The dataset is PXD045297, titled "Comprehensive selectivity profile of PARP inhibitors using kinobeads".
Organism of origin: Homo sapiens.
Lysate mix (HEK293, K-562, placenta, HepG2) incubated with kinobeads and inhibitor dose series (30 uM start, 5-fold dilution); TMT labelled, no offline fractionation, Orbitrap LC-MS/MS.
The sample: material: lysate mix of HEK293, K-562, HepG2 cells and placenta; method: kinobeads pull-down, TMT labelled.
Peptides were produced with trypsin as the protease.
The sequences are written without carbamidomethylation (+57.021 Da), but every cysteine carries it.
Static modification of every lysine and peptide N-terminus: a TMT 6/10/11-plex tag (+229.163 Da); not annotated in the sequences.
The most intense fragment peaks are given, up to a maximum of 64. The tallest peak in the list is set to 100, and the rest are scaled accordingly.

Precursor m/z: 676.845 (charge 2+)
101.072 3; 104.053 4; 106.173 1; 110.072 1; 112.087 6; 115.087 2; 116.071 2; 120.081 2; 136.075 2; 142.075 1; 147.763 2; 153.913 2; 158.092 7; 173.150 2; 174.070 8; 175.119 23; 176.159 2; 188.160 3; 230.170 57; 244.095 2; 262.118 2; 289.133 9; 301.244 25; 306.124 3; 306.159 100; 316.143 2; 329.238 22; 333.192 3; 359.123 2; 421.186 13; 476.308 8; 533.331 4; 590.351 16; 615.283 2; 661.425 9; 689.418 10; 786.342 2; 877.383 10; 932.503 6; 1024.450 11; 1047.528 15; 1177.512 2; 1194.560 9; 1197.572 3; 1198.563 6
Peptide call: VFGGVQDDMR - very high, 99%
Modified residues: only the fixed ones
Molecular formula: C55[13C]4H94N15[15N]O18S
Theoretical neutral mass: 1351.6757 Da
Intensity explained: 86%
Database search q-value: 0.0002
Taxon: Homo sapiens
Observed mass: 1351.675 Da
Specificity: one end was not made by the enzyme
Matched peaks: 101.072 -> immonium Q | 104.053 -> immonium M | 112.087 -> immonium R-NH3 | 120.081 -> immonium F | 158.092 -> y1-NH3 | 175.119 -> y1 | 230.170 -> tag ion | 244.095 -> internal-QD | 262.118 -> internal-FGG | 289.133 -> y2-NH3 | 301.244 -> a1 | 306.159 -> y2 | 329.238 -> b1 | 421.186 -> y3 | 476.308 -> b2 | 533.331 -> b3 | 590.351 -> b4 | 661.425 -> a5 | 689.418 -> b5 | 877.383 -> y8 | 932.503 -> b7 | 1024.450 -> y9 | 1047.528 -> b8